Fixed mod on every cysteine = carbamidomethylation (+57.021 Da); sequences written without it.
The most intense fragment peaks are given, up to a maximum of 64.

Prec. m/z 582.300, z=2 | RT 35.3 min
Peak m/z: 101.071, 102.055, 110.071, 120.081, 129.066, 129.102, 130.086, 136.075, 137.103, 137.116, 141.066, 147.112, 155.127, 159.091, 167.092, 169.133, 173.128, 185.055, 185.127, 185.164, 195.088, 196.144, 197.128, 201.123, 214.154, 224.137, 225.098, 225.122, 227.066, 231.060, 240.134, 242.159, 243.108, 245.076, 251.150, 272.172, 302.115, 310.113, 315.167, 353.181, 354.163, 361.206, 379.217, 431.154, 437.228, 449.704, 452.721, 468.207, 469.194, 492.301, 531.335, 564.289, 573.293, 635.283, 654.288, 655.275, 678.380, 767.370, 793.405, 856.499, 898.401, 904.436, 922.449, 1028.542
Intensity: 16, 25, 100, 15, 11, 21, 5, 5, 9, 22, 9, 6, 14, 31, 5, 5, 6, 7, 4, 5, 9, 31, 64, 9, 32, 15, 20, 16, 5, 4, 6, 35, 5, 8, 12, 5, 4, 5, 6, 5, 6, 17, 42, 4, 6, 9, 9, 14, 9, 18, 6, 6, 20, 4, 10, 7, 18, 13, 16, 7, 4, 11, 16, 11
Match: QLEDWLHSK[Label:13C(6)15N(2)]
Chance of being right: 99%
Close rivals: n/a
Modifications: a heavy SILAC label on K9
Molecular formula: C46[13C]6H78N12[15N]2O16
Cleavages seen: 6 of 8
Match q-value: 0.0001
Observed mass: 1162.585 Da
Matched peaks:
- y1, 155.127
- y2, 242.159
- y3, 379.217
- y4, 492.301
- y5, 678.380
- y6, 793.405
- b7, 922.449
- y1-H2O, 137.116
- y3-H2O, 361.206
- b2-H2O, 224.137
- b2-NH3, 225.122
- b3-H2O, 353.181
- b3-NH3, 354.163
- b4-H2O, 468.207
- b4-NH3, 469.194
- b5-H2O, 654.288
- b5-NH3, 655.275
- b6-H2O, 767.370
- b7-H2O, 904.436
- b7-H2O++, 452.721
- a1, 101.071
- a2, 214.154
- parent-H2O++, 573.293
- int(HS), 225.098
- int(ED-H2O), 227.066
- int(ED), 245.076
- int(LH), 251.150
- int(DW), 302.115
- int(EDW), 431.154
- int(WLH), 437.228
- immonium E, 102.055
- immonium H, 110.071
- immonium W, 159.091

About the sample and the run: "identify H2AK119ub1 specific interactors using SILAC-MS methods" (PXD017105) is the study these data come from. organism=Homo sapiens. The sample: strain: HEK293T; material: nuclear extract pull-down; extract: mononucleosome pull-down, in-gel digest; bait: H2AK119ub1 mononucleosome and unmodified H2A mononucleosome mixed. Enzymatic digestion was performed using trypsin. The fragmentation method was HCD, and the measurements were made on Q Exactive.